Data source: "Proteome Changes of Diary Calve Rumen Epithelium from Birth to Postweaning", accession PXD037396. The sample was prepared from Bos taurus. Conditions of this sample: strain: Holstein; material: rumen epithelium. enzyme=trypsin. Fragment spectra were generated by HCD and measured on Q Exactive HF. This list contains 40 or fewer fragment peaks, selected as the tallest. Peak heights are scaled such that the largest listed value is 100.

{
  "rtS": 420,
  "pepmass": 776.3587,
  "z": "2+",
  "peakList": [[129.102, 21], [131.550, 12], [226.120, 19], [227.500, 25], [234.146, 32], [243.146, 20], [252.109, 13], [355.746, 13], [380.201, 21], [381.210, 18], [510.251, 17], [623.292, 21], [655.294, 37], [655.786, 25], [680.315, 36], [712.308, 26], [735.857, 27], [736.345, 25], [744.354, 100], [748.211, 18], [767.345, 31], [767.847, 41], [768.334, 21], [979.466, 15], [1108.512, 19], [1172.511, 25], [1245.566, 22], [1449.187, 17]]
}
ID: KNHEEEM(+15.99)KEFSK - near certain, 99%
Modified residues: oxidation on M7; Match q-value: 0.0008; Protein: IF rod domain-containing protein (KRT13, A0A3Q1LJB2); Residues: 237-248; Species: Bos taurus; Precursor neutral mass: 1550.703 Da; Residues the ladder does not order: M7-K8, S11-K12
Assigned peaks:
mz,ion
744.354,precursor-CH4SO++
767.847,precursor-NH3++
655.294,y10++
680.315,y11-CH4SO++
234.146,y2
767.345,b6
712.308,y11++
1172.511,y9
1245.566,y10-CH4SO
129.102,y1-H2O
380.201,b3
623.292,y10-CH4SO++
243.146,b2
1108.512,y9-CH4SO
226.120,b2-NH3
381.210,y3
510.251,y4
979.466,y8-CH4SO